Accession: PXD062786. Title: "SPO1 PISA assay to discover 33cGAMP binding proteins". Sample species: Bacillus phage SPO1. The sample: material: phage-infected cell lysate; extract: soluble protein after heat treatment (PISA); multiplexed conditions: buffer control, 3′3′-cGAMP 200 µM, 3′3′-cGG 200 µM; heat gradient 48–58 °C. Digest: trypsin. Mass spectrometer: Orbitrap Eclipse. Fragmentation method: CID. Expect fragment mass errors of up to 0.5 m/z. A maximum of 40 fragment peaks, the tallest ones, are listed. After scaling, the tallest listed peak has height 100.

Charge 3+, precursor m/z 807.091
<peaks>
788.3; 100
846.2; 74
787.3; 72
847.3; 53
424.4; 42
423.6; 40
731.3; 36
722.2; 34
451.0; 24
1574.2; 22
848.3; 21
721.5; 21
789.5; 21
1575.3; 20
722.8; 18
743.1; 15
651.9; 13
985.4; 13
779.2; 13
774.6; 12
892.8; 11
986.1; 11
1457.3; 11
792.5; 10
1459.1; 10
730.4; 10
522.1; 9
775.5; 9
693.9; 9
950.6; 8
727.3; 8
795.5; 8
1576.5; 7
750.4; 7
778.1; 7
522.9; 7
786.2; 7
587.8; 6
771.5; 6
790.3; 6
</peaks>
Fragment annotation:
- y_5^2, 423.6
- y_1, 451.0
- y_2, 522.1
- b_9^2, 651.9
- b_11-H2O^2, 721.5
- y_4-H2O or b_11^2, 731.3
- b_12-H2O^2, 778.1
- b_12^2, 787.3
- y_5, 846.2
- b_14^2, 892.8
- b_16^2, 985.4
Leading candidate: [TMTpro]-DTGM[Oxidation]GDYIETGIPLNAK[TMTpro]
Assignment confidence: good, 90%
Elemental formula: C93[13C]14H173N21[15N]4O35S | Theoretical neutral mass: 2418.2598 Da | Residues the ladder does not order: D1-E9, T10-I12, P13-L14